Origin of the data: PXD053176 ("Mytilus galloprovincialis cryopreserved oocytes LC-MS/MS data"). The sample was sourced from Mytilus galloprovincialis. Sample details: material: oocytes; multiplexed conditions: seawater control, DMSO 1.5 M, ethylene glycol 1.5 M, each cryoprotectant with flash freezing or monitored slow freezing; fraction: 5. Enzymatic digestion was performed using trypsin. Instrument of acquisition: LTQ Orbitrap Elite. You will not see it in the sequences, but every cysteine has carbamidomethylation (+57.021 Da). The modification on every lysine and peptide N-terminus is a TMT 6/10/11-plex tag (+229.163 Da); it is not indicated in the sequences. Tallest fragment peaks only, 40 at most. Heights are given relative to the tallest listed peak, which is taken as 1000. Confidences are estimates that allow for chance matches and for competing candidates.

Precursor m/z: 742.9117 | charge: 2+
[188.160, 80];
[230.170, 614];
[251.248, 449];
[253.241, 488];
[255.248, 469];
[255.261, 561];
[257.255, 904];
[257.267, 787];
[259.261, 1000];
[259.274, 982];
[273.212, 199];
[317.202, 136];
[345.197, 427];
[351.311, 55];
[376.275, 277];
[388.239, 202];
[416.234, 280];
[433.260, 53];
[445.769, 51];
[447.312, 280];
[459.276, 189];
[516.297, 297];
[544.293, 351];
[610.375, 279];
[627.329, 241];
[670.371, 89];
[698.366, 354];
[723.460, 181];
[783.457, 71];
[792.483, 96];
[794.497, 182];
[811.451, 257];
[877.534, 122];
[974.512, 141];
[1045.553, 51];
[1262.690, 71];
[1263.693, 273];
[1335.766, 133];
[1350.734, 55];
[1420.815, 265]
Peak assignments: 376.275 [y1+], 447.312 [y2+], 610.375 [y3+], 723.460 [y4+], 794.497 [y5+], 345.197 [b1+], 416.234 [b2+], 544.293 [b3+], 877.534 [y6-CH4SO+], 627.329 [b4-CH4SO+], 698.366 [b5-CH4SO+], 811.451 [b6-CH4SO+], 974.512 [b7-CH4SO+], 1045.553 [b8-CH4SO+], 317.202 [a1+], 388.239 [a2+], 516.297 [a3+], 230.170 [intact tag]
Best hit: DAQM[Oxidation]ALYAK
Assignment confidence: secure
Formula: C60[13C]8H111N13[15N]2O19S | Precursor error: -1.5 ppm | Share of listed intensity explained: 39%